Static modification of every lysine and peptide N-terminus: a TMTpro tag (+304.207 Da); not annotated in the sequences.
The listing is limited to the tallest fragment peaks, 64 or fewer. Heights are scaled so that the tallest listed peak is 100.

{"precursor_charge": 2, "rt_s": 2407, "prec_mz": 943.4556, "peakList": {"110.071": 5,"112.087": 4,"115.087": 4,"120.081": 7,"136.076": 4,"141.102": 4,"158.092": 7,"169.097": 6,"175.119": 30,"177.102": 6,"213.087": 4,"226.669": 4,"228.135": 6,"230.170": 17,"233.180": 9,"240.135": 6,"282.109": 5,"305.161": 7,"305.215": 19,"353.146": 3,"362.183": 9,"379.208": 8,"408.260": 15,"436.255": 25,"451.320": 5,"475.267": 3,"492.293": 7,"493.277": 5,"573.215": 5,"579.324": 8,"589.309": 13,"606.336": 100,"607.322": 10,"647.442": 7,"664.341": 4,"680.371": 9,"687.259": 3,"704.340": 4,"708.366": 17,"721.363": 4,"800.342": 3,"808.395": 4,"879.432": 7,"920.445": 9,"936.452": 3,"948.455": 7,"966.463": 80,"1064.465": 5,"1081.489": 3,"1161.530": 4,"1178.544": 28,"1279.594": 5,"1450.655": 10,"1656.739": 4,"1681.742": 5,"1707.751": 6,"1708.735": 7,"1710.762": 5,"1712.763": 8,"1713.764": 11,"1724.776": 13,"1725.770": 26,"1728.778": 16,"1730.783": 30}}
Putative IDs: {"MGNTPDSASDNLGFR": "high"}
Modifications: only the fixed ones
Theoretical neutral mass: 1884.8961 Da
Matched intensity: 68%
Bond coverage: 13 of 14
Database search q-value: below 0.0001
From protein: Inactive C-alpha-formylglycine-generating enzyme 2 (SUMF2, Q8NBJ7)
Taxon: Homo sapiens
Precursor neutral mass: 1884.897 Da
Fragment matches:
mz,ion
175.119,y(1)
379.208,y(3)
492.293,y(4)
606.336,y(5)
721.363,y(6)
808.395,y(7)
879.432,y(8)
966.463,y(9)
1081.489,y(10)
1178.544,y(11)
1279.594,y(12)
1450.655,y(14)
436.255,b(1)
493.277,b(2)
607.322,b(3)
708.366,b(4)
920.445,b(6)
158.092,y(1)-NH3
305.161,y(2)-NH3
362.183,y(3)-NH3
704.340,y(6)-NH3
948.455,y(9)-H2O
1064.465,y(10)-NH3
475.267,b(2)-H2O
589.309,b(3)-H2O
408.260,a(1)
579.324,a(3)
680.371,a(4)
213.087,internal PD
228.135,internal NL
573.215,internal PDSASD
112.087,imm. R-NH3
120.081,imm. F
305.215,tag ion

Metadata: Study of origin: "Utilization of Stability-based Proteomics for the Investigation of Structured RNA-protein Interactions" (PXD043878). Source species: Homo sapiens. Recorded for this sample: strain: LNCaP; material: nuclear lysate. The protease used was trypsin. Instrument: Orbitrap Exploris 480, HCD.